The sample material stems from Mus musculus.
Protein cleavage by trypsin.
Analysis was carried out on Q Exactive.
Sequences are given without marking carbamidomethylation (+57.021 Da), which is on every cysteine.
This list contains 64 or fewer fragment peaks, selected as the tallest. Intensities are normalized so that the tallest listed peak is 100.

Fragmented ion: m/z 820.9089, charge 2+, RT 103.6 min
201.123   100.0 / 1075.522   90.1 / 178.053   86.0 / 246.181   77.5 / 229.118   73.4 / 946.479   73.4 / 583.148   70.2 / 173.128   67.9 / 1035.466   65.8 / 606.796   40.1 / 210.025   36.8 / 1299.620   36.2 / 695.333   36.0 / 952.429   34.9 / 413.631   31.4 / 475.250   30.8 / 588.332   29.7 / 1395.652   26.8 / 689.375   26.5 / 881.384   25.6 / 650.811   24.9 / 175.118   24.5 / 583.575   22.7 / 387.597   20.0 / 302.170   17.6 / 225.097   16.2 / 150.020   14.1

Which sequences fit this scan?
  DLLSHEDAATLNDVK	0.99

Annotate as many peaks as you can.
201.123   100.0 a2 / 1075.522   90.1 y10 / 178.053   86.0 ? / 246.181   77.5 y2 / 229.118   73.4 b2 / 946.479   73.4 y9 / 583.148   70.2 ? / 173.128   67.9 ? / 1035.466   65.8 b10-H2O / 606.796   40.1 y11++ / 210.025   36.8 ? / 1299.620   36.2 y12 / 695.333   36.0 b6 / 952.429   34.9 b9 / 413.631   31.4 ? / 475.250   30.8 y4 / 588.332   29.7 y5 / 1395.652   26.8 b13 / 689.375   26.5 y6 / 881.384   25.6 b8 / 650.811   24.9 ? / 175.118   24.5 ? / 583.575   22.7 ? / 387.597   20.0 ? / 302.170   17.6 ? / 225.097   16.2 internal SH / 150.020   14.1 ?

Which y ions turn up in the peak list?
y2, y4, y5, y6, y9, y10, y11 and y12.

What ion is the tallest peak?
m/z 201.123 is identified as a2, representing the first 2 residues (DL), charge 1+, minus CO.

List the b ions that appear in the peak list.
b2, b6, b8, b9 and b13.

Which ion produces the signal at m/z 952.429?
The identity of the m/z 952.429 peak is b9: the first 9 residues (DLLSHEDAA), charge 1+.